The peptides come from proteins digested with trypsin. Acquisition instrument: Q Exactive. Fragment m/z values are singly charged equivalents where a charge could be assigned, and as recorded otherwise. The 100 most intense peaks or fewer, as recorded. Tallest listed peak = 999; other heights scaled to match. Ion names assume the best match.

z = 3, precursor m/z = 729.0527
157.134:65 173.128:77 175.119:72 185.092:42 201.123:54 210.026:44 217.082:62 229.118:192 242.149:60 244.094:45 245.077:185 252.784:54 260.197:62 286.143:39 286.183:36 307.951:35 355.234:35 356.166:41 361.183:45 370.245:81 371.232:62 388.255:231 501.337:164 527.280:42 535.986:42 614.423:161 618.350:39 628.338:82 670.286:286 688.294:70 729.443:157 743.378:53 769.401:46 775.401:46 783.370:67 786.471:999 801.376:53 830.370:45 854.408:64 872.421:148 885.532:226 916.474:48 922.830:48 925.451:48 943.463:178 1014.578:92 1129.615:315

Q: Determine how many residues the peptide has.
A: 20 residues long.

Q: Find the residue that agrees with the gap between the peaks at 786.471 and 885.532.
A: Observed difference: 99.061. Matching residue: valine (V). Residue mass: 99.068.

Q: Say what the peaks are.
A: y7 at 786.471, y10 at 1129.615, b6-H2O at 670.286, y3 at 388.255, y8 at 885.532, internal LD at 229.118, internal DE at 245.077, b9 at 943.463, y4 at 501.337, y5 at 614.423, b8 at 872.421, y9 at 1014.578, y3-H2O at 370.245, b6 at 688.294, b7-H2O at 783.370, b8-H2O at 854.408, internal DE-CO at 217.082, y3-NH3 at 371.232, y2 at 260.197, internal LQ at 242.149, internal LD-CO at 201.123, b7 at 801.376, b9-H2O at 925.451, internal DQ at 244.094, b3-H2O at 356.166, internal ILQ at 355.234

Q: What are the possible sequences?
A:
* EMLDQALAAIDEVGDILQLK - secure, 99%